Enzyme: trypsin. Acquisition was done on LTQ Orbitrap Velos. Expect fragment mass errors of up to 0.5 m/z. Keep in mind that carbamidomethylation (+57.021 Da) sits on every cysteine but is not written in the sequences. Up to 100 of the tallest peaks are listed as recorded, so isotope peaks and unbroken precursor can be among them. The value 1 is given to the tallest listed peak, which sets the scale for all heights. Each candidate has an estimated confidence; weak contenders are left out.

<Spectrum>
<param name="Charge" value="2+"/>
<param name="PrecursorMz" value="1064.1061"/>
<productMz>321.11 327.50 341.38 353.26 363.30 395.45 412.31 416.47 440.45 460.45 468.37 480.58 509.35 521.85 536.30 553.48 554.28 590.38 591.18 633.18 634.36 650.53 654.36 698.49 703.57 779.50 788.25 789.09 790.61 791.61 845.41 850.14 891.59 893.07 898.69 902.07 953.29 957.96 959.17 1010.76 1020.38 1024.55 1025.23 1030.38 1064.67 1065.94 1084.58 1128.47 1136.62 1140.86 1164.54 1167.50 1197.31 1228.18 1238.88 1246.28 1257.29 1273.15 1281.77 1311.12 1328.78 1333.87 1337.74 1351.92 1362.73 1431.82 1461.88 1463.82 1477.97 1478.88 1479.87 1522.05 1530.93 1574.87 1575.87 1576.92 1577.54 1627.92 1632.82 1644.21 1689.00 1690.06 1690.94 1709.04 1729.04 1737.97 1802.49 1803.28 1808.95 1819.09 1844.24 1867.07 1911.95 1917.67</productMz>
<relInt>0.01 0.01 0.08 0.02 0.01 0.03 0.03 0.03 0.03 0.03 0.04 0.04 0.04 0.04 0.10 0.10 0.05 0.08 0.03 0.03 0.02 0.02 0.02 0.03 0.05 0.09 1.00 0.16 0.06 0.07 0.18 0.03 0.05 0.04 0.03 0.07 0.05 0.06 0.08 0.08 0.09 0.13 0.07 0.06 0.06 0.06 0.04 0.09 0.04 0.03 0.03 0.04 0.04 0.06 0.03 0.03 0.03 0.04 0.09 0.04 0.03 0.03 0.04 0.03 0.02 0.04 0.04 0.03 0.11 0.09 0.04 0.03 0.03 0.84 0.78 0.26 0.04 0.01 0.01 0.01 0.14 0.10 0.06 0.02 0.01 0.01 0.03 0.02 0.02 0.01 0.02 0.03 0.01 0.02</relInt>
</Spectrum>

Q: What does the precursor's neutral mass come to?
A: The calculation (m/z − 1.00728) × 2 returns 2126.198 Da.

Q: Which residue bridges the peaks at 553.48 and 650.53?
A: With a residue mass of 97.05, proline (P) matches the gap of 97.05.

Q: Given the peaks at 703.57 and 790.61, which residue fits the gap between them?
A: Between the peaks lies a gap of 87.04, matching serine (S), for which the residue mass is 87.03.

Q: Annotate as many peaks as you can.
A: y5 = 590.38, y6 = 703.57, y7 = 790.61, y8 = 891.59, y11 = 1281.77, y13 = 1477.97, y14 = 1574.87, y14²⁺ = 788.25, y15 = 1689.00, y15²⁺ = 845.41, b5 = 553.48, b6 = 650.53, b12 = 1337.74, y12-H2O = 1362.73, b5-NH3 = 536.30, b5+i = 554.28, y5+i = 591.18, y13+i = 1478.88, y14+i = 1575.87, y15+i = 1690.06

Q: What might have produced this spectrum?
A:
- VLLLNPPVNLYTSITNLDK (near certain, 99%)